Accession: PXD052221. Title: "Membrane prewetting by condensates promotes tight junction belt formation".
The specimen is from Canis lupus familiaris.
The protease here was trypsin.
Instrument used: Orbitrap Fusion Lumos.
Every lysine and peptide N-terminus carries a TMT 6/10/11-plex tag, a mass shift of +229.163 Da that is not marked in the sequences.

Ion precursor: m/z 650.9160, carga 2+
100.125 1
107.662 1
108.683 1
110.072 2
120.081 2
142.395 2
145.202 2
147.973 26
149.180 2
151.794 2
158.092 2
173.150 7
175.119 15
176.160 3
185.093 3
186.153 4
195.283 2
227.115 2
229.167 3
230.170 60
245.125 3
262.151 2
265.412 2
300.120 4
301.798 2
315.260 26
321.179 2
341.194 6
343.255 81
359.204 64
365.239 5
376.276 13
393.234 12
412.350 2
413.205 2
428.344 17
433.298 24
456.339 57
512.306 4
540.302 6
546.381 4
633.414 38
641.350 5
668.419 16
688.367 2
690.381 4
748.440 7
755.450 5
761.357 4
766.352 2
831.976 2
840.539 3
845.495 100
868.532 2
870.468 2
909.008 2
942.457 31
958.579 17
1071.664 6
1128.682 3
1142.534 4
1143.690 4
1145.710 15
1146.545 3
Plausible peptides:
1) LIPDSLGK (0.50)
2) LIPDSIGK (0.50)
Marked peaks, taking the likeliest candidate:
m/z 230.170: tag ion
m/z 300.120: int(PDS)
m/z 315.260: a1
m/z 343.255: b1
m/z 376.276: y1
m/z 413.205: int(IPDS)
m/z 428.344: a2
m/z 433.298: y2
m/z 456.339: b2
m/z 546.381: y3
m/z 633.414: y4
m/z 668.419: b4
m/z 748.440: y5
m/z 755.450: b5
m/z 840.539: a6
m/z 845.495: y6
m/z 868.532: b6
m/z 958.579: y7